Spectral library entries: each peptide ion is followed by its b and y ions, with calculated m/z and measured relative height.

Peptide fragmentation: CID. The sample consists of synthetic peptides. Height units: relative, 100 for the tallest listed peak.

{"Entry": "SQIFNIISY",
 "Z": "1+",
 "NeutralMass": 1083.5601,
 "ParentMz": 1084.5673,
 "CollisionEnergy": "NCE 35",
 "MZ": [329.182, 382.197, 476.250, 495.281, 590.293, 609.324, 703.377, 756.393, 816.461, 869.477, 903.493, 997.535],
 "rel_int": [2, 1, 3, 1, 8, 4, 85, 10, 100, 10, 74, 1],
 "annotation": ["b3", "y3", "b4", "y4", "b5", "y5", "b6", "y6", "b7", "y7", "b8", "y8"]}

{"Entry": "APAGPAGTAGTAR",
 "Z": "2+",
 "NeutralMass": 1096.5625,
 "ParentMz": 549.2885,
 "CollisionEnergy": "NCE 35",
 "MZ": [169.097, 175.119, 240.134, 246.156, 297.156, 347.204, 394.208, 401.214, 404.225, 429.725, 465.244, 465.246, 475.262, 513.770, 522.267, 576.310, 623.315, 633.331, 694.352, 704.369, 751.373, 801.421, 852.421, 858.443, 923.458, 929.480, 1026.533],
 "rel_int": [7, 1, 6, 1, 17, 1, 3, 24, 9, 16, 17, 17, 10, 100, 5, 11, 2, 31, 2, 7, 1, 61, 1, 43, 1, 36, 1],
 "annotation": ["b2", "y1", "b3", "y2", "b4", "y3", "b5", "y9^2", "y4", "y10^2", "y11^2", "b6", "y5", "y12^2", "b7", "y6", "b8", "y7", "b9", "y8", "b10", "y9", "b11", "y10", "b12", "y11", "y12"]}

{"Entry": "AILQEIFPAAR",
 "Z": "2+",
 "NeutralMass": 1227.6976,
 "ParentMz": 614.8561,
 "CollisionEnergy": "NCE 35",
 "MZ": [175.119, 185.128, 246.156, 281.161, 298.213, 317.193, 402.224, 414.246, 426.271, 466.253, 522.795, 555.314, 561.314, 579.338, 668.398, 674.398, 803.441, 815.466, 912.519, 931.500, 983.556, 1044.584, 1054.593],
 "rel_int": [1, 3, 1, 1, 7, 2, 1, 88, 8, 12, 70, 27, 100, 2, 46, 50, 56, 47, 2, 22, 2, 8, 6],
 "annotation": ["y1", "b2", "y2", "y5^2", "b3", "y3", "y7^2", "y4", "b4", "y8^2", "y9^2", "b5", "y5", "y10^2", "b6", "y6", "y7", "b7", "b8", "y8", "b9", "y9", "b10"]}

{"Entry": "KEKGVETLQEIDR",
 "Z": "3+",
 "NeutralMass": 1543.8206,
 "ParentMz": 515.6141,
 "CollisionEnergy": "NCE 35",
 "MZ": [175.119, 202.119, 222.134, 258.145, 266.640, 271.668, 290.146, 330.669, 336.190, 386.240, 386.714, 387.211, 403.230, 437.735, 443.256, 443.261, 502.256, 507.285, 532.273, 542.330, 571.806, 580.301, 628.348, 644.349, 660.331, 671.372, 685.862, 708.870, 772.420, 773.415, 874.463, 885.504, 1003.505, 1013.563, 1142.605, 1159.595],
 "rel_int": [11, 1, 1, 3, 1, 2, 14, 12, 5, 6, 6, 11, 38, 6, 30, 30, 3, 22, 77, 14, 12, 1, 9, 14, 100, 21, 15, 28, 9, 14, 7, 14, 1, 2, 1, 1],
 "annotation": ["y1", "y3^2", "b4^2", "b2", "y4^2", "b5^2", "y2", "y5^2", "b6^2", "b3", "b7^2", "y6^2", "y3", "y7^2", "b8^2", "b4", "y8^2", "b9^2", "y4", "b5", "b10^2", "y10^2", "b11^2", "y11^2", "y5", "b6", "b12^2", "y12^2", "b7", "y6", "y7", "b8", "y8", "b9", "b10", "y10"]}

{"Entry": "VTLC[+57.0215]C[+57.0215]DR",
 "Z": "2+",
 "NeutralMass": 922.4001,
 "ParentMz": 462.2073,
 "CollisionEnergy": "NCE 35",
 "MZ": [175.119, 201.123, 290.146, 305.607, 314.207, 362.149, 412.673, 450.177, 474.238, 610.207, 634.269, 723.291, 749.296, 824.339],
 "rel_int": [2, 23, 2, 1, 1, 75, 25, 17, 2, 56, 1, 100, 3, 13],
 "annotation": ["y1", "b2", "y2", "y4^2", "b3", "y5^2", "y6^2", "y3", "b4", "y4", "b5", "y5", "b6", "y6"]}

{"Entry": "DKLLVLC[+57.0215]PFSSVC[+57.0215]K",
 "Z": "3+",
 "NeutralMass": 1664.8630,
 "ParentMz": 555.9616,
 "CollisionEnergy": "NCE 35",
 "MZ": [179.110, 235.652, 244.129, 247.126, 285.186, 290.642, 307.143, 357.213, 364.176, 406.212, 421.744, 470.270, 470.297, 492.717, 493.244, 543.804, 549.260, 569.366, 580.276, 587.320, 598.794, 630.836, 655.336, 680.371, 682.450, 711.878, 727.344, 760.386, 775.925, 824.397, 842.480, 939.533, 984.428, 1086.602, 1097.512, 1173.634, 1196.580, 1260.666, 1309.664, 1359.734],
 "rel_int": [1, 1, 2, 1, 1, 1, 2, 2, 1, 3, 51, 19, 19, 45, 54, 8, 1, 24, 18, 11, 16, 4, 5, 2, 42, 5, 11, 8, 1, 100, 36, 1, 5, 1, 1, 1, 1, 1, 1, 1],
 "annotation": ["b3^2", "b4^2", "b2", "y4^2", "b5^2", "y5^2", "y2", "b3", "y6^2", "y3", "b7^2", "b8^2", "b4", "y8^2", "y4", "b9^2", "y9^2", "b5", "y5", "b10^2", "y10^2", "b11^2", "y11^2", "b12^2", "b6", "y12^2", "y6", "b13^2", "y13^2", "y7", "b7", "b8", "y8", "b9", "y9", "b10", "y10", "b11", "y11", "b12"]}